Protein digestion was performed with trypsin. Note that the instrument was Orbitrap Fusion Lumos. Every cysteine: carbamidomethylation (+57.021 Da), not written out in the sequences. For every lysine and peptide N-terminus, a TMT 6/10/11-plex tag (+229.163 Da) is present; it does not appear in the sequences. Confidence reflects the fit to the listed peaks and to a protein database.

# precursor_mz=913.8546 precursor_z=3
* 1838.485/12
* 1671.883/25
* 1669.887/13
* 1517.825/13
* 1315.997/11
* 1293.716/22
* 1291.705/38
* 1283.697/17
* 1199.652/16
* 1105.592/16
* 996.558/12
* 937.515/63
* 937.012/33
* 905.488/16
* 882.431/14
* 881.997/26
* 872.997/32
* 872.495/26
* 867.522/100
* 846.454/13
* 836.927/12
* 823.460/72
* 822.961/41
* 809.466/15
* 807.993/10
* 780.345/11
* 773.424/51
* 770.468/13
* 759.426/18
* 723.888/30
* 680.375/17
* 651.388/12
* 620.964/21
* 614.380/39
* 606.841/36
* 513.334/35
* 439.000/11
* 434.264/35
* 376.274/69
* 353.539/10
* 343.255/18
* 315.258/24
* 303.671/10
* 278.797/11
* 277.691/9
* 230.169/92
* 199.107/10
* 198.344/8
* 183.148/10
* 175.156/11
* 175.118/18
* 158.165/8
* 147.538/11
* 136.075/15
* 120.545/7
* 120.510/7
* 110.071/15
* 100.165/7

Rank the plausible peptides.
ILELNREDFSVVVEPGVTHK [very high, 99%]

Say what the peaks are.
110.071 = Imm-H | 230.169 = cleaved tag | 315.258 = a1 | 343.255 = b1 | 376.274 = y1 | 434.264 = y6++ | 513.334 = y2 | 606.841 = b8++ | 614.380 = y3 | 680.375 = b9++ | 723.888 = b10++ | 770.468 = y5 | 773.424 = b11++ | 822.961 = b12++ | 823.460 = b12++ isotope | 867.522 = y6 | 872.495 = b13++ | 872.997 = b13++ isotope | 937.012 = b14++ | 937.515 = b14++ isotope | 996.558 = y7 | 1105.592 = b18-NH3++

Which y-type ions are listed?
y1, y2, y3, y5, y6 and y7.